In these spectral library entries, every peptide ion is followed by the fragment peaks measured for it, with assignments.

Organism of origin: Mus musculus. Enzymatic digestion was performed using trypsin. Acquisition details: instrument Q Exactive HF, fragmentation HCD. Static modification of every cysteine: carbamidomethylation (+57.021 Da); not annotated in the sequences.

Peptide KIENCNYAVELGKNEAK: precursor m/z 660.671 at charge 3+
110.072 322
119.050 109
120.081 86
129.103 948 y1-H2O
130.087 288 y1-NH3
133.043 100 imm(C(cam))
136.076 999 imm(Y)
147.113 339 y1
160.079 89
166.061 68
175.119 403
186.124 176 int. GK
197.165 99
200.140 76 y2-H2O
201.124 118 y2-NH3
211.145 81
215.139 67
218.150 241 y2
223.156 142
226.119 112
229.119 71 int. VE
237.135 82
240.135 74
244.094 86 int. EN
249.160 612
251.151 203
252.135 82
275.082 102 int. NC
277.155 236
286.140 88
296.198 85
303.312 108
315.131 92 int. NEA
328.150 84
329.183 161 y3-H2O
333.193 135
347.193 69 y3
371.230 69 b3
373.189 103
461.237 154 y4
483.184 80
525.268 151
530.273 93
542.296 83
589.333 81 y5
594.290 87
642.331 82
642.374 185
643.359 146
646.354 463 y6
702.380 103
742.324 75 b6-NH3
759.348 318 b6
759.436 289 y7
817.408 177 b14 2+
870.473 98 y8-H2O
888.479 336 y8
922.410 222 b7
928.443 104
987.549 231 y9
993.449 220 b8
1044.536 98
1058.585 124 y10
1092.519 67 b9
How sure: 99%

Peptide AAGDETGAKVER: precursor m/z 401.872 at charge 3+
115.087 712 a2
127.050 284
129.066 93 int. AG
129.103 420
130.050 34
140.071 52
143.082 284 b2
145.061 111 int. GD-CO
158.093 52 y1-NH3
159.077 67 int. TG
167.082 35
173.056 292 int. GD
173.129 42
175.119 486 y1
181.061 31
185.092 79
195.077 58
199.072 35
200.139 48 int. AK
203.103 29 int. ET-CO
213.087 97 int. ET-H2O
217.082 97 int. DE-CO
231.098 49 int. ET
244.093 151 int. AGD
245.077 129 int. DE
257.653 33 y4-NH3 2+
262.151 82
266.166 42 y4 2+
270.109 38
282.109 52
284.088 47 int. GDE-H2O
301.685 30 y5 2+
302.098 114 int. GDE
304.162 191 y2
328.114 42 int. DET-H2O
330.196 134 y6 2+
339.130 30
346.124 33 int. DET
356.229 55 int. GAKV
371.714 45 y7-H2O 2+
380.719 267 y7 2+
385.136 61
427.231 76
436.236 213 y8-H2O 2+
445.241 100 y8 2+
457.278 29
502.754 77 y9 2+
514.299 50 y4-NH3
522.260 58 y10-H2O 2+
531.266 197 y10 2+
531.326 376 y4
566.784 56 y11 2+
586.319 30
602.363 270 y5
642.358 81 y6-NH3
659.384 999 y6
716.408 36
742.421 46 y7-H2O
743.405 42 y7-NH3
760.432 671 y7
830.329 33
871.465 59 y8-H2O
889.475 170 y8
1004.499 34 y9
How sure: 99%

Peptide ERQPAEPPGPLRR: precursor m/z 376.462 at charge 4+
110.072 218
112.088 71 imm(R-NH3)
115.087 60
116.071 77
120.081 206
129.103 650
130.087 296
136.076 359
147.113 413
155.082 134 int. PG
156.077 79
157.109 60 y1-H2O
158.093 170 y1-NH3
167.082 203
173.129 132
175.119 999 y1
181.098 147
183.113 108
183.150 64
199.108 63
201.124 153
207.113 107
209.092 85
215.139 70
224.619 82
226.119 68 int. QP
229.119 72
240.134 71
257.161 61
258.145 124
268.141 156 b2-H2O
269.125 139 b2-NH3
286.152 274 b2
288.204 176
339.706 75 y6-NH3 2+
348.220 481 y6 2+
359.212 58
386.216 101 a3
388.233 57 y7-NH3 2+
396.200 478 b3-H2O
396.746 377 y7 2+
410.215 57
414.210 701 b3
414.272 65
452.263 84 y8-H2O 2+
489.287 146
521.321 78 int. PGPLR
524.284 322
524.330 75 y4-NH3
536.294 66
538.347 62
539.330 88
554.306 140 a5
564.292 92 b5-H2O
581.352 123 y5-NH3
582.302 181 b5
598.380 90 y5
621.300 65
635.401 83
639.311 299
639.382 77
678.406 156 y6-NH3
695.433 159 y6
711.344 87 b6
How sure: 99%

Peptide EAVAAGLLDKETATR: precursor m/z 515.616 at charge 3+
110.060 61
110.072 686
115.087 150
120.081 273
129.103 999
130.087 223
136.076 157
141.102 67
143.082 105
143.118 310
147.113 188
155.082 227
158.093 106 y1-NH3
159.113 56
171.113 177
173.092 324 a2
175.119 490 y1
178.134 65
181.097 55
183.077 158 b2-H2O
183.113 73
185.092 70
197.129 77
199.181 69
200.103 310 int. AAG
201.087 186 b2
201.124 106
209.092 129
212.103 78
213.087 75
217.137 77
223.156 253
226.119 163
229.119 74
242.150 170 int. AVA
242.187 61
244.129 74
251.151 315
254.150 280
282.145 331 b3-H2O
285.193 149
288.203 234
313.187 85 int. AVAA
332.209 151
337.151 58
348.167 63
350.219 65
353.182 103 b4-H2O
448.253 289 y4
465.246 202
467.254 114 y8 2+
552.307 135 y10 2+
565.295 69
576.279 68
577.297 375 y5
587.826 92 y11 2+
594.290 60
623.344 86 y12 2+
656.315 60
705.391 354 y6
820.418 638 y7
933.502 379 y8
1057.481 65
1103.605 102 y10
How sure: 99%